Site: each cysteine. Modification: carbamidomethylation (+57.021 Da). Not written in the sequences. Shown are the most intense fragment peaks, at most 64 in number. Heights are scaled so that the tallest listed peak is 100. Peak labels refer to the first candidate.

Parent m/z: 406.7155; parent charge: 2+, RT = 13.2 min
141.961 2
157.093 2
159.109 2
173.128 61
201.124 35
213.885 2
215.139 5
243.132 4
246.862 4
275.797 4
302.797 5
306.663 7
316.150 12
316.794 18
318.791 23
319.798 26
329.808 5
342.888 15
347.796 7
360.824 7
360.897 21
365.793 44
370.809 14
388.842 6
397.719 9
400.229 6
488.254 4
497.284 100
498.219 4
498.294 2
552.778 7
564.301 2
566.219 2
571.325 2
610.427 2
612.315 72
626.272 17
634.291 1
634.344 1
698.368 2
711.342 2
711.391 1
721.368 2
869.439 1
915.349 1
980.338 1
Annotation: 400.229 y3 +PQR | 497.284 y4 +P | 612.315 y5 +D | 306.663 y5^2 | 711.391 y6 +V | 201.124 b2 +TV | 316.150 b3 +D | 173.128 a2 | 397.719 parent-18^2
First choice: TVDPPQR (95%)
Elemental formula: C34H57N11O12 | Calculated mass: 811.4188 Da | Mass error: -2.9 ppm | Bond coverage: 4 of 6 | Precursor neutral mass: 811.416 Da

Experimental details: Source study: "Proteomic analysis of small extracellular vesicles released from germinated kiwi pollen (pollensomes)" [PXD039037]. Species sampled: Actinidia chinensis. Recorded for this sample: material: extracellular vesicles from pollen; treatment: germinated pollen; medium: germination medium (10% sucrose, boric acid, calcium nitrate). Digestion protease: trypsin. Measurements were performed with TripleTOF 6600 as the instrument.